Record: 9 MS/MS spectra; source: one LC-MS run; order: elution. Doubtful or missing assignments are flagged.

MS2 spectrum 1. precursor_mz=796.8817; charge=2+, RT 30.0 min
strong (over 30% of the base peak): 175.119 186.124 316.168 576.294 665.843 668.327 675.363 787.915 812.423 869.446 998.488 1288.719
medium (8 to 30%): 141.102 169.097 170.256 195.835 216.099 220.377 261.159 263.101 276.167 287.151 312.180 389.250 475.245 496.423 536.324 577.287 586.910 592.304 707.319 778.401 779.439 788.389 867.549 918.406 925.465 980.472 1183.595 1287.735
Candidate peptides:
#1 FDFK[+57.0215]EGHVTYHR (75%)
Annotation: y8 at 998.49, y7 at 869.45, y10++ at 665.84, y1 at 175.12, y4 at 576.29, y5 at 675.36, y6 at 812.42, y9++ at 592.30, y3 at 475.25, y9 at 1183.60, y2 at 312.18, b2 at 263.10, y8-H2O at 980.47, b4-H2O at 577.29

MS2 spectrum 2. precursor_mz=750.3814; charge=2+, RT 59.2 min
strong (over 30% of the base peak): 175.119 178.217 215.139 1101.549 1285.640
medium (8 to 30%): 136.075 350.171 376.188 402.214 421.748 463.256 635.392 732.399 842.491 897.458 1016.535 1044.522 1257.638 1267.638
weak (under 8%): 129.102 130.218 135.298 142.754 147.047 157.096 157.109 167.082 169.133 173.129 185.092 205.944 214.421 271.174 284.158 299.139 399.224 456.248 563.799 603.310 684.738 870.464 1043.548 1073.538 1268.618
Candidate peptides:
#1 RGPLSQNGSFGPSPV (85%)
Modified residues: none
Bond coverage: 4 of 14
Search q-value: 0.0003
Protein's organism: Homo sapiens
Peptide ends: one end was not made by the enzyme
Annotation: y2 at 215.14, b13 at 1285.64, b11 at 1101.55, a13 at 1257.64, b10 at 1044.52, b9 at 897.46, a10 at 1016.54, b13-H2O at 1267.64, b13-NH3 at 1268.62, int. PS-CO at 157.10, y4 at 399.22, y6 at 603.31, int. PS at 185.09, y3-H2O at 284.16, int. PS-H2O at 167.08, y5 at 456.25

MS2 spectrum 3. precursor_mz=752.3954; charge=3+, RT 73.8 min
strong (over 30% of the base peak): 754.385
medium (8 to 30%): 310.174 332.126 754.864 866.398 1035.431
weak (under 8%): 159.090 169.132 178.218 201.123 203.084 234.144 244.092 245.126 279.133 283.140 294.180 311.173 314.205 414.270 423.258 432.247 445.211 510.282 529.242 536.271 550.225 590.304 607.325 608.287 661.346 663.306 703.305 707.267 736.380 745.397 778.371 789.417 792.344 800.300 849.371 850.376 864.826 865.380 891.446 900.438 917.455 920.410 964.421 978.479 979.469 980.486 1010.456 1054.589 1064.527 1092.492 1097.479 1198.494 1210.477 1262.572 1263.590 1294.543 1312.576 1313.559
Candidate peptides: none found

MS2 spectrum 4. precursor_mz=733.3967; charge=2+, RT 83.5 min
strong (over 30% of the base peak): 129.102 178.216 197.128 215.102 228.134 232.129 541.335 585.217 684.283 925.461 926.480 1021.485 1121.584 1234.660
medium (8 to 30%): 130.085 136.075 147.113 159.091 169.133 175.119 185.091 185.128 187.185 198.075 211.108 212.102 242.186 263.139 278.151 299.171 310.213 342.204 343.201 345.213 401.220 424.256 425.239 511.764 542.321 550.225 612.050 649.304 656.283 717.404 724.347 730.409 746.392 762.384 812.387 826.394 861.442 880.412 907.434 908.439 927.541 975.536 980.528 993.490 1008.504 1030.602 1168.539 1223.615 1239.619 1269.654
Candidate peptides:
#1 LKPDEGGEVPVLNV (90%)
Modified residues: none
Bond coverage: 6 of 13
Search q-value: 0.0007
Protein's organism: Homo sapiens
Peptide ends: one end was not made by the enzyme
Annotation: b9 at 925.46, b11 at 1121.58, y2 at 232.13, y2-NH3 at 215.10, int. PDEGGE at 585.22, y5 at 541.34, b12 at 1234.66, int. EVPV at 425.24, int. PVL at 310.21, y3 at 345.21, b8 at 826.39, b10++ at 511.76, b9-NH3 at 908.44, int. PVLN at 424.26, b2 at 242.19

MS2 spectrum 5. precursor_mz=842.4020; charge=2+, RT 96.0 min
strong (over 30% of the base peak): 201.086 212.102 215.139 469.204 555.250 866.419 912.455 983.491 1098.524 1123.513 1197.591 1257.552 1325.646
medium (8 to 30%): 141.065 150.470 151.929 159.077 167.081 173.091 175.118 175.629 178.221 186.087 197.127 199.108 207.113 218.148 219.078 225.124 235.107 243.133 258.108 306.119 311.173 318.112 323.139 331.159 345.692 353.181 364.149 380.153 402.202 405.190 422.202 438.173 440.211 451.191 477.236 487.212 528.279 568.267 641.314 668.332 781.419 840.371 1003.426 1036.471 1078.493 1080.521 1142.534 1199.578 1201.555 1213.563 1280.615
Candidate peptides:
#1 GTAEGAVDAMLLHGQDV (99%)
Modified residues: none
Bond coverage: 9 of 16
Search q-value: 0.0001
Protein's organism: Homo sapiens
Peptide ends: one end was not made by the enzyme
Annotation: y5 at 555.25, y10 at 1098.52, b3-H2O at 212.10, y13 at 1325.65, y11 at 1197.59, int. AE at 201.09, y9 at 983.49, b6-H2O at 469.20, y8 at 912.46, int. AEG at 258.11, y6 at 668.33, b2-H2O at 141.07, y7 at 781.42, int. DAM at 318.11, int. HGQD at 438.17, b6 at 487.21, b7-H2O at 568.27, y10-H2O at 1080.52, b2 at 159.08, int. TA at 173.09, int. GQ at 186.09

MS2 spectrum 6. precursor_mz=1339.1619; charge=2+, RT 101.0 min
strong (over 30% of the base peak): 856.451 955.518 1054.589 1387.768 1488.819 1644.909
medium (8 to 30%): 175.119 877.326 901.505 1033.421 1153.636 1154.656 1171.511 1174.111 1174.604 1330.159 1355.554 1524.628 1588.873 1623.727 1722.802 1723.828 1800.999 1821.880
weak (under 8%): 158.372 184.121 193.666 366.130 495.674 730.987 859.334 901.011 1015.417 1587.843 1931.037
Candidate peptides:
#1 GASDGSSWEGVGVTPHVVVPAEEALAR (90%)
Modified residues: none
Bond coverage: 9 of 26
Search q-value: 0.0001
Protein's organism: Homo sapiens
Peptide ends: one end was not made by the enzyme
Annotation: y8 at 856.45, y13 at 1387.77, y16 at 1644.91, y10 at 1054.59, y9 at 955.52, y14 at 1488.82, y23++ iso1 at 1174.60, b19 at 1821.88, y18 at 1801.00, b17 at 1623.73, y1 at 175.12, y23++ at 1174.11, b18 at 1722.80, prec-H2O++ at 1330.16, b13-H2O at 1171.51, b11 at 1033.42, b9 at 877.33, b9-H2O at 859.33, b11-H2O at 1015.42, y18++ at 901.01

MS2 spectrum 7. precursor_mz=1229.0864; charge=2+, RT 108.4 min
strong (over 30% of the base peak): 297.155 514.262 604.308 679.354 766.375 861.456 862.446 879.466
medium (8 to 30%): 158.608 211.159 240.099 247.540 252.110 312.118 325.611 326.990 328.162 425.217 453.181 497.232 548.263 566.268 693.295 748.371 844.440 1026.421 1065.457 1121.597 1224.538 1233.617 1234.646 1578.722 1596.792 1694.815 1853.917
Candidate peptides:
#1 NHNSLLSLPQEPYSFSEPAQQA (90%)
Modified residues: none
Bond coverage: 8 of 21
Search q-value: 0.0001
Protein's organism: Homo sapiens
Peptide ends: one end was not made by the enzyme
Annotation: y5 at 514.26, b8-H2O at 861.46, b8 at 879.47, b8-NH3 at 862.45, b6 at 679.35, int. PAQ at 297.16, b7 at 766.38, y14 at 1578.72, b7-H2O at 748.37, b11 at 1233.62, b4 at 453.18, b5-H2O at 548.26, b2 at 252.11, y11 at 1224.54, b5 at 566.27, y3-H2O at 328.16, y5-NH3 at 497.23

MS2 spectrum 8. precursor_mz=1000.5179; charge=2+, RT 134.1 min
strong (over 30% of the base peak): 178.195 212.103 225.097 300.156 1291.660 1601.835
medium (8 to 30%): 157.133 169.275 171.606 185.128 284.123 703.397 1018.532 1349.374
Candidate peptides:
#1 AIDVPNVSWSDIGGLESIK (90%)
Modified residues: none
Bond coverage: 6 of 18
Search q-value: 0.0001
Protein's organism: Homo sapiens
Peptide ends: one end was not made by the enzyme
Annotation: b3 at 300.16, y15 at 1601.84, y12 at 1291.66, int. PN at 212.10, y10 at 1018.53, a2 at 157.13, y7 at 703.40, b2 at 185.13

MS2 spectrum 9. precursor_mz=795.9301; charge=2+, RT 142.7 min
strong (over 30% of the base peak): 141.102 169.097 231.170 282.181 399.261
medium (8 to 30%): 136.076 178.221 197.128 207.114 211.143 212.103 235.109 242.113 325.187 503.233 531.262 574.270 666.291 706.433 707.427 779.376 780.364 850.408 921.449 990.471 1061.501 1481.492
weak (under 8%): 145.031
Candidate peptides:
#1 YAIC[+57.0215]SALAASALPALV (90%)
Modified residues: carbamidomethylation on C4
Bond coverage: 7 of 15
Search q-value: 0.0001
Protein's organism: Homo sapiens
Peptide ends: one end was not made by the enzyme
Annotation: int. PA at 169.10, y4 at 399.26, int. ALP at 282.18, y2 at 231.17, int. PA-CO at 141.10, b10-H2O at 990.47, b7 at 779.38, b8 at 850.41, b6 at 666.29, b11-H2O at 1061.50, imm Y at 136.08, b9 at 921.45, int. LP at 211.14, a2 at 207.11, b2 at 235.11

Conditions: Sample origin: Homo sapiens. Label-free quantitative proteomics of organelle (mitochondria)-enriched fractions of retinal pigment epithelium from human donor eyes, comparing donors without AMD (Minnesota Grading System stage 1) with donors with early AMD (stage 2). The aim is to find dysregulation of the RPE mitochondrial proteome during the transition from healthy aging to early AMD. The sample: material: retinal pigment epithelium, organelle-enriched fraction; clinical group: early AMD (Minnesota Grading System stage 2). Digestion enzyme: trypsin. The instrument was Orbitrap Fusion Lumos.